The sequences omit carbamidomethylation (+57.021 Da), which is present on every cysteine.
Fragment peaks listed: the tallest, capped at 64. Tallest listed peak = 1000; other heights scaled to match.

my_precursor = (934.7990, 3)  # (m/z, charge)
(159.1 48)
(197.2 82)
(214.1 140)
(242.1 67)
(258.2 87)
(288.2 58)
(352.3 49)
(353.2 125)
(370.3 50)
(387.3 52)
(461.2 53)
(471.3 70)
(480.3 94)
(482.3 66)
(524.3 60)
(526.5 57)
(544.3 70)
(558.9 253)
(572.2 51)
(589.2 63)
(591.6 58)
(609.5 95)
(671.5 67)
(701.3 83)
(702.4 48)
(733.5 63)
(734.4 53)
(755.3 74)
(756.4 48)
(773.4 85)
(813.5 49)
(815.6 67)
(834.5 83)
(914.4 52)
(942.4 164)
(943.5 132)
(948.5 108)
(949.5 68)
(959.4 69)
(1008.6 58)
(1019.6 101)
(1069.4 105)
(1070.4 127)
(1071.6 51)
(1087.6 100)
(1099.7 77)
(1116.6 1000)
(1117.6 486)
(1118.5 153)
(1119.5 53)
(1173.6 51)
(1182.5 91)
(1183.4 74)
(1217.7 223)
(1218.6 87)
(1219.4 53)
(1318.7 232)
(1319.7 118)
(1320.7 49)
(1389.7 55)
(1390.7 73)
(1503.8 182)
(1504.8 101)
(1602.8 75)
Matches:
  QIQECNWQIVNATTPANYFHVLR, probability 99%
Calculated mass: 2801.3708 Da
Precursor error: +1.6 ppm
Bond coverage: 17 of 22
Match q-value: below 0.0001
Neutral mass: 2801.375 Da
Residues whose order the peaks leave open: Q1-I2, Q3-N6, L22-R23
Matched peaks:
m/z 288.2: y2
m/z 387.3: y3
m/z 524.3: y4
m/z 671.5: y5
m/z 834.5: y6
m/z 948.5: y7
m/z 1019.6: y8
m/z 1116.6: y9
m/z 558.9: y9²⁺
m/z 1217.7: y10
m/z 1318.7: y11
m/z 1389.7: y12
m/z 1503.8: y13
m/z 1602.8: y14
m/z 242.1: b2
m/z 773.4: b6
m/z 959.4: b7
m/z 480.3: b7²⁺
m/z 1087.6: b8
m/z 1099.7: y9-NH3
m/z 352.3: b3-H2O
m/z 353.2: b3-NH3
m/z 482.3: b4-NH3
m/z 755.3: b6-H2O
m/z 942.4: b7-NH3
m/z 1069.4: b8-H2O
m/z 1070.4: b8-NH3
m/z 1182.5: b9-H2O
m/z 214.1: a2
m/z 471.3: a4
m/z 609.5: y10²⁺ or y16-H2O³⁺
m/z 159.1: immonium W
m/z 949.5: y7 iso1
m/z 1071.6: b8-NH3 iso1
m/z 1117.6: y9 iso1
m/z 1218.6: y10 iso1
m/z 1319.7: y11 iso1
m/z 1504.8: y13 iso1

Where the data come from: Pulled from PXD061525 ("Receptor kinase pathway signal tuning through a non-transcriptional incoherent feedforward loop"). Source organism: Arabidopsis thaliana. The study asks how CLE45 peptide signalling through the receptor kinase BAM3 regulates its downstream effector MAKR5 in Arabidopsis vascular development. MAKR5-GFP was immunoprecipitated from wild-type or bam3-2 backgrounds after mock or CLE45 treatment in three experiments (roots, seedlings, VISUAL-assay cotyledons). Interactors and MAKR5 phosphorylation were analysed by LC-MS/MS. Recorded for this sample: treatment: CLE45 peptide; material: roots; dose: 20 nM; time: 3 h treatment; extract: anti-GFP immunoprecipitate, gel lane 15-250 kDa. The digest was prepared with trypsin. What were the spectra measured on? Orbitrap Fusion. Fragment tolerance: 0.5 m/z.